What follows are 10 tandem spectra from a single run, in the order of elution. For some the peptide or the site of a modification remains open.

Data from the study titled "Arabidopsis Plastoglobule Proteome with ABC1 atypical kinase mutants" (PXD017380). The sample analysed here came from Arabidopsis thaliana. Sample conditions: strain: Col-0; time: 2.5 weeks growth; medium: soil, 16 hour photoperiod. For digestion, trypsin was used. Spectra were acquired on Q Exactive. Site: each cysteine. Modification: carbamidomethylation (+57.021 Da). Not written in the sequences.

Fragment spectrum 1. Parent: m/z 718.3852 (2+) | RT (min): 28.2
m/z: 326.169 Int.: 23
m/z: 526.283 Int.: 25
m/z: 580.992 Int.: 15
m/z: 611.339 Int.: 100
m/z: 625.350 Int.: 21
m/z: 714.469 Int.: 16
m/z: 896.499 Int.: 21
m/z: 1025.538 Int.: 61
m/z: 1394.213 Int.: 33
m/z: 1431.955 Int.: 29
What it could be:
1. DVPVEASIVGHNAK (confidence 0.90)
Theoretical neutral mass: 1434.7467 Da
Precursor error: +6.4 ppm
Bond coverage: 5 of 13
Order not fixed by the main ion series: D1-V2, P3-V4, A6-I8, G10-K14
Ions assigned: 526.283 is y5 | 625.350 is y6 | 896.499 is y9 | 1025.538 is y10 | 611.339 is y12 2+

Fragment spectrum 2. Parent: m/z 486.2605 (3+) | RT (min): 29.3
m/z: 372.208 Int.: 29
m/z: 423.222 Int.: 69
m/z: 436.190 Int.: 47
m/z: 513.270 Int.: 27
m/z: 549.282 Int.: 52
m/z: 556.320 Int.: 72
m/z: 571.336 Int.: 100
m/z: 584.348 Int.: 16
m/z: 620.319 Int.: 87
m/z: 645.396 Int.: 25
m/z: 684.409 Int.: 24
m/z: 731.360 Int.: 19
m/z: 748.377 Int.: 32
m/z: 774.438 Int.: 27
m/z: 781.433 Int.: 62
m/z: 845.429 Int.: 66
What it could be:
1. IVQGDVPQALM(ox)NR (confidence 0.99)
Theoretical neutral mass: 1455.7504 Da
Precursor error: +6.4 ppm
Bond coverage: 5 of 12
Order not fixed by the main ion series: I1-D5, L10-R13
Ions assigned: 549.282 is y4 | 620.319 is y5 | 748.377 is y6 | 845.429 is y7 | 423.222 is y7 2+ | 513.270 is b5 | 556.320 is y5-CH4SO | 781.433 is y7-CH4SO

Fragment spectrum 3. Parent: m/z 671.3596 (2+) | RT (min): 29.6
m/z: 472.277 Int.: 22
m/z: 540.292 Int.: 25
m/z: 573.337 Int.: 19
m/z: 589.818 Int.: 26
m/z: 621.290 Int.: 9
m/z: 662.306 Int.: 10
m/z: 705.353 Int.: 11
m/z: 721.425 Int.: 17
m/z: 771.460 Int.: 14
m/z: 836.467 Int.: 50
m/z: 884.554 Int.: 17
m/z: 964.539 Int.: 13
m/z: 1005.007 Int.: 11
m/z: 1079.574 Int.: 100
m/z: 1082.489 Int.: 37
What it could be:
1. YVDKDFGTGVLK (confidence 0.90)
Theoretical neutral mass: 1340.6976 Da
Precursor error: +5.2 ppm
Bond coverage: 5 of 11
Order not fixed by the main ion series: F6-K12
Ions assigned: 721.425 is y7 | 836.467 is y8 | 964.539 is y9 | 1079.574 is y10 | 540.292 is y10 2+ | 589.818 is y11 2+ | 621.290 is b5

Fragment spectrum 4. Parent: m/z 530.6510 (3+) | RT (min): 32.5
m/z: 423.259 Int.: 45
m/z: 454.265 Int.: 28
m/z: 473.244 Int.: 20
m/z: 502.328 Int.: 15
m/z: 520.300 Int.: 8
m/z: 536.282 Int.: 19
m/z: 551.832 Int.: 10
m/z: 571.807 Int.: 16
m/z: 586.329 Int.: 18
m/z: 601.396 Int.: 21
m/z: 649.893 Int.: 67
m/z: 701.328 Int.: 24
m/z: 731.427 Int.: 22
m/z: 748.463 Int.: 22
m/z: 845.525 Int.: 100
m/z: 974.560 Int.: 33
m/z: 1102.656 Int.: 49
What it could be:
1. KYPVKEPFVELLK (confidence 0.99)
Theoretical neutral mass: 1588.9229 Da
Precursor error: +5.2 ppm
Bond coverage: 8 of 12
Order not fixed by the main ion series: P3-V4, E10-K13
Ions assigned: 502.328 is y4 | 601.396 is y5 | 748.463 is y6 | 845.525 is y7 | 423.259 is y7 2+ | 974.560 is y8 | 1102.656 is y9 | 551.832 is y9 2+ | 649.893 is y11 2+ | 731.427 is y12 2+ | 473.244 is internal EPFV | 586.329 is internal PFVEL

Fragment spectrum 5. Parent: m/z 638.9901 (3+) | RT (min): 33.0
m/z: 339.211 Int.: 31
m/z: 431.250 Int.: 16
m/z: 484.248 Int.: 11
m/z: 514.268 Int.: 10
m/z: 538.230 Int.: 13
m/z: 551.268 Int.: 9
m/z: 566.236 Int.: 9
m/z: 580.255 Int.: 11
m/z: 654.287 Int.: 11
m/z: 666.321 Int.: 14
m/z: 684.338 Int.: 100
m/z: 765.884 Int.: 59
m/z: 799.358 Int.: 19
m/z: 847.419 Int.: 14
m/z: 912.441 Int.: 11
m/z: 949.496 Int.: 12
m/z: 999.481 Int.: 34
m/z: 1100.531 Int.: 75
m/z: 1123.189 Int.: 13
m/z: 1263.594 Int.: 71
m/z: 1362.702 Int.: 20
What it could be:
1. EVGVPAVYTSLDPSTDHK (confidence 0.90)
Theoretical neutral mass: 1913.9371 Da
Precursor error: +5.9 ppm
Bond coverage: 7 of 17
Order not fixed by the main ion series: E1-V4, P5-V7, P13-K18
Ions assigned: 684.338 is y6 | 799.358 is y7 | 912.441 is y8 | 999.481 is y9 | 1100.531 is y10 | 1263.594 is y11 | 765.884 is y14 2+ | 666.321 is y6-H2O | 538.230 is internal PSTDH

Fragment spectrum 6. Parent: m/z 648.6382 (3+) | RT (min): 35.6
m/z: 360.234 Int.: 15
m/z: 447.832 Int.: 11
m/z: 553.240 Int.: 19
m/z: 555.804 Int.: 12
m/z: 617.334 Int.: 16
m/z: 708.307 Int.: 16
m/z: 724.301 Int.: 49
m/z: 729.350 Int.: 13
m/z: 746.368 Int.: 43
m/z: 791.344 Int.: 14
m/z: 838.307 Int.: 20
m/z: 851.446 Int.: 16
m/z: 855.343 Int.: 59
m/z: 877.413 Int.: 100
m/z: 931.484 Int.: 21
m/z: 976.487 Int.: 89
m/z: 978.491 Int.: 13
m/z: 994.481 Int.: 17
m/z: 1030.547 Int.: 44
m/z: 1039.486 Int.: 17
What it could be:
1. LM(ox)EYGNMLVMEQENVK (confidence 0.65)
2. LMEYGNM(ox)LVMEQENVK (confidence 0.25)
Too few site-determining ions to place the modification firmly.
Ions assigned (top candidate): 617.334 is y5 | 746.368 is y6 | 877.413 is y7 | 976.487 is y8 | 553.240 is b4 | 724.301 is b6 | 855.343 is b7 | 729.350 is y6-NH3 | 791.344 is b7-CH4SO | 838.307 is b7-NH3

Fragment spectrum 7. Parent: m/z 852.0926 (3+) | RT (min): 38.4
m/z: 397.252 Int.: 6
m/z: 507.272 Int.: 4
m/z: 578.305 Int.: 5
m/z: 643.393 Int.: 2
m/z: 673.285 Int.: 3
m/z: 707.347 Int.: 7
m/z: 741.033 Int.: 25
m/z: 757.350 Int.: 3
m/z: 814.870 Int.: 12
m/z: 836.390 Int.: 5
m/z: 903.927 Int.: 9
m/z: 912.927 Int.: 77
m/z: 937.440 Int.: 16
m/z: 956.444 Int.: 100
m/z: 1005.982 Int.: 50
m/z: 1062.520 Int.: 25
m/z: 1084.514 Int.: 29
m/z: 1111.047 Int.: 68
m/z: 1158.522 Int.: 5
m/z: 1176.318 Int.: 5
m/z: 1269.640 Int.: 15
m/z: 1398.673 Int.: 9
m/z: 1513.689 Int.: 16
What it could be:
1. YGLPLVSPVDDEGKFTEEAGQFR (confidence 0.99)
Theoretical neutral mass: 2553.2387 Da
Precursor error: +6.7 ppm
Bond coverage: 15 of 22
Order not fixed by the main ion series: Y1-L3, P8-V9, G13-K14, G20-R23
Ions assigned: 507.272 is y4 | 578.305 is y5 | 707.347 is y6 | 836.390 is y7 | 937.440 is y8 | 1084.514 is y9 | 1269.640 is y11 | 1398.673 is y12 | 1513.689 is y13 | 757.350 is y13 2+ | 814.870 is y14 2+ | 912.927 is y16 2+ | 956.444 is y17 2+ | 1005.982 is y18 2+ | 1062.520 is y19 2+ | 1111.047 is y20 2+ | 741.033 is y20 3+ | 643.393 is b6 | 903.927 is y16-H2O 2+

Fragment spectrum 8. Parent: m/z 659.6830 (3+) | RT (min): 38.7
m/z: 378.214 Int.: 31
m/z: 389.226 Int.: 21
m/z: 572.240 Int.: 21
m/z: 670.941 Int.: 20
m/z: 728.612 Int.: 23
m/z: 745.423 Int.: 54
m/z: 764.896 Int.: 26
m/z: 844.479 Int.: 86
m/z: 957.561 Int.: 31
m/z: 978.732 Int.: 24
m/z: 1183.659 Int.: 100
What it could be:
1. TYIAPM(ox)TPELVEQVIEK (confidence 0.90)
Theoretical neutral mass: 1976.0176 Da
Precursor error: +4.8 ppm
Bond coverage: 5 of 16
Order not fixed by the main ion series: T1-A4, P5-T7, P8-E9, E12-K17
Ions assigned: 745.423 is y6 | 844.479 is y7 | 957.561 is y8 | 1183.659 is y10 | 764.896 is y13 2+ | 572.240 is internal PM(ox)TPE

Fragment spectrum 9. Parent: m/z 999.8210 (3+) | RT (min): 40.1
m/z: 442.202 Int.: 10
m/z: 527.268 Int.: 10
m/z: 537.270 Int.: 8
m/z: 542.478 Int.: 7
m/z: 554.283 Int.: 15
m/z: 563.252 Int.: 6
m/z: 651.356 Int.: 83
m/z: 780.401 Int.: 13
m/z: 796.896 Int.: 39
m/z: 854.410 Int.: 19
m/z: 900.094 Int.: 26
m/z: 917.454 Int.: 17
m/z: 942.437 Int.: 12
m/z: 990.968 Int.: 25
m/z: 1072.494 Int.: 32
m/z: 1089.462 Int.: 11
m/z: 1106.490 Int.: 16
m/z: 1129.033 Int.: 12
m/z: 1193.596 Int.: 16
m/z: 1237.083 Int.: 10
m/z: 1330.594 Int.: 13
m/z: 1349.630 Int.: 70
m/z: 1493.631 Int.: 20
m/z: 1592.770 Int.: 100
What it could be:
1. LSVPENTLYSWDPNSTYIHEPPYFK (confidence 0.90)
Theoretical neutral mass: 2996.4232 Da
Precursor error: +6.0 ppm
Bond coverage: 10 of 24
Order not fixed by the main ion series: L1-V3, P4-T7, S10-W11, P13-T16, Y17-I18, P21-K25
Ions assigned: 651.356 is y5 | 780.401 is y6 | 917.454 is y7 | 1193.596 is y9 | 1592.770 is y13 | 796.896 is y13 2+ | 854.410 is y14 2+ | 990.968 is y16 2+ | 1072.494 is y17 2+ | 1129.033 is y18 2+ | 1349.630 is y22 2+ | 900.094 is y22 3+ | 537.270 is y4-NH3 | 563.252 is internal PNSTY

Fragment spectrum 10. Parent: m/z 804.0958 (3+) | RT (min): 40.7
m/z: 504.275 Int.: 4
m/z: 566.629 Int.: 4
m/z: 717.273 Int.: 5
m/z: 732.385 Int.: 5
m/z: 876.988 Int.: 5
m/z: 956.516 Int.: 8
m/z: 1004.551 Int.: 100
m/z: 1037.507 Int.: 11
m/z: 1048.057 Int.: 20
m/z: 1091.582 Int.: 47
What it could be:
1. DLSSPSALRPQVANLEDILSER (confidence 0.90)
Theoretical neutral mass: 2409.2500 Da
Precursor error: +6.5 ppm
Bond coverage: 6 of 21
Order not fixed by the main ion series: D1-L2, P5-A7, L8-E16, D17-I18, L19-R22
Ions assigned: 504.275 is y4 | 732.385 is y6 | 876.988 is y15 2+ | 1004.551 is y18 2+ | 1048.057 is y19 2+ | 1091.582 is y20 2+ | 956.516 is y8-H2O